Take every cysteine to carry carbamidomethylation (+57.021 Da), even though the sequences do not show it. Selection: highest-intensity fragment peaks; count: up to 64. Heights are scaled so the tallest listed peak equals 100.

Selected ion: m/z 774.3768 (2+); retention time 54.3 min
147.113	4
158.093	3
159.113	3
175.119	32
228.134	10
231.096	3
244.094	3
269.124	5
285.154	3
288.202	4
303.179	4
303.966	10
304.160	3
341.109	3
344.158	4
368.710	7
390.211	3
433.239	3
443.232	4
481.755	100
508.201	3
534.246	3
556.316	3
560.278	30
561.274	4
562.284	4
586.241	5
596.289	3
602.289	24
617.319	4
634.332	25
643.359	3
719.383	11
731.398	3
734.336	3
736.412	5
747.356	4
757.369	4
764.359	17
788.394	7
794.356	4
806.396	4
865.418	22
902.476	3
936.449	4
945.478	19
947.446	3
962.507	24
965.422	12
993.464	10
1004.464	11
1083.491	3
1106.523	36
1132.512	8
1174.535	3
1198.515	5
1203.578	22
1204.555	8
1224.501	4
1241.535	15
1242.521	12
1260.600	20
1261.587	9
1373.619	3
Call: INENDPEYIRER
Assignment confidence: 99%
Alternatives: none found
Calculated mass: 1546.7376 Da
Precursor error: +0.9 ppm
Share of listed intensity explained: 37%
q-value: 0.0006
Source protein: Gamma-adducin (ADD3, Q9UEY8)
Residues: 28-39
Species: Homo sapiens
Measured neutral mass: 1546.739 Da
Explained peaks: y1 (175.119) | y2 (304.160) | y5 (736.412) | y6++ (433.239) | y7 (962.507) | y7++ (481.755) | y9++ (596.289) | b2 (228.134) | b5 (586.241) | b11 (1373.619) | y1-NH3 (158.093) | y3-NH3 (443.232) | y4-NH3 (556.316) | y5-NH3 (719.383) | y7-NH3 (945.478) | y9-NH3 (1174.535) | int. PEYIRE (788.394)

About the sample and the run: Material from Homo sapiens was analysed. Recorded for this sample: material: primary meningeal cells; extract: tryptic digest, total proteome. Digestion was done with trypsin. Instrument | Q Exactive HF.